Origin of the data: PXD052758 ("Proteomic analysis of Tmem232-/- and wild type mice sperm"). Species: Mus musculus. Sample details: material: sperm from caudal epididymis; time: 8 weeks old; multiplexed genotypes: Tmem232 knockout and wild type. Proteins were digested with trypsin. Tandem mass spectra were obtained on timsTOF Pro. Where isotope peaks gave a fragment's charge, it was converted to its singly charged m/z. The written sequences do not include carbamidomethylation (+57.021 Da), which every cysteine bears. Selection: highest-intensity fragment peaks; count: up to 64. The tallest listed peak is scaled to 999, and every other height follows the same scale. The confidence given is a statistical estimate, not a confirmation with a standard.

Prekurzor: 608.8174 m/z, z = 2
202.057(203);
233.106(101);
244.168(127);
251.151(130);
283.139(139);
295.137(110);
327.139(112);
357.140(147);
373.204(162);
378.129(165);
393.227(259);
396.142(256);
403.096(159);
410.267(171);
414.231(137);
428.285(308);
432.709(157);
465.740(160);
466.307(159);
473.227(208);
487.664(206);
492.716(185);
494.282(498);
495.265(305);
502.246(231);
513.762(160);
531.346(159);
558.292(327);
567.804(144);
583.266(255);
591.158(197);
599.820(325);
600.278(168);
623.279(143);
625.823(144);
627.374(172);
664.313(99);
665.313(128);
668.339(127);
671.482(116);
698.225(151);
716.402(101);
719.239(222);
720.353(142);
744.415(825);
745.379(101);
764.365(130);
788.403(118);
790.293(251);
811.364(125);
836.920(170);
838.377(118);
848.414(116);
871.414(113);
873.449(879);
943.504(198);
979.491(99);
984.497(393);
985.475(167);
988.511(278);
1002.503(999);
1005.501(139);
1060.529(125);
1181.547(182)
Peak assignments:
  393.23 y3
  473.23 b4
  494.28 y4
  558.29 y9^2
  599.82 precursor-H2O^2
  744.42 y6
  873.45 y7
  984.50 y8-H2O
  985.48 y8-NH3
  1002.50 y8
Assignment: TLEEHITAFR [firm]
Molecular formula: C54H85N15O17
Bond coverage: 6 of 9
Taxon: Mus musculus
Order not fixed by the main ion series: H5-I6, A8-R10